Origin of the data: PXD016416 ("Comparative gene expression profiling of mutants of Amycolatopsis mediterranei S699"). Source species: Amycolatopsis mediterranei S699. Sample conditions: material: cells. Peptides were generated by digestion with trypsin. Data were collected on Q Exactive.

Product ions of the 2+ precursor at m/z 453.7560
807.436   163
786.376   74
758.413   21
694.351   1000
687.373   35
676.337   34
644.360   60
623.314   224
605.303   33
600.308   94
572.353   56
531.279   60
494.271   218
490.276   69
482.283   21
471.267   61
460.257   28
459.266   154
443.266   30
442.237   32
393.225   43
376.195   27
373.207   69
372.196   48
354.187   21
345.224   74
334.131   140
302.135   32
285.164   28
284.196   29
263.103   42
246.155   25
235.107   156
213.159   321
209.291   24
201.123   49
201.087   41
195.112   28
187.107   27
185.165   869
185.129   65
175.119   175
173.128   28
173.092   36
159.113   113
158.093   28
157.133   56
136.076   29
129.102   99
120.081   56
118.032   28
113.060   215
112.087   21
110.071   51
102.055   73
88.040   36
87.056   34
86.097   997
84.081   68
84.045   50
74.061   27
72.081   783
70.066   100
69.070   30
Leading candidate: VLAETFAR (confident)
Cleavages seen: 7 of 7
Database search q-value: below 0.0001
Protein match: Anthranilate phosphoribosyltransferase (trpD, A0A9R0NU66)
Ion assignments: 72.081 immonium V; 74.061 immonium T; 84.045 immonium E-H2O; 86.097 immonium L/I; 102.055 immonium E; 112.087 immonium R-NH3; 120.081 immonium F; 157.133 internal LA-CO; 158.093 y1-NH3; 173.092 internal AE-CO; 175.119 y1; 185.129 internal LA; 185.165 a2; 201.087 internal AE; 213.159 b2; 246.155 y2; 284.196 b3; 302.135 internal AET; 376.195 y3-NH3; 393.225 y3; 494.271 y4; 605.303 y5-H2O; 623.314 y5; 676.337 y6-H2O; 694.351 y6; 807.436 y7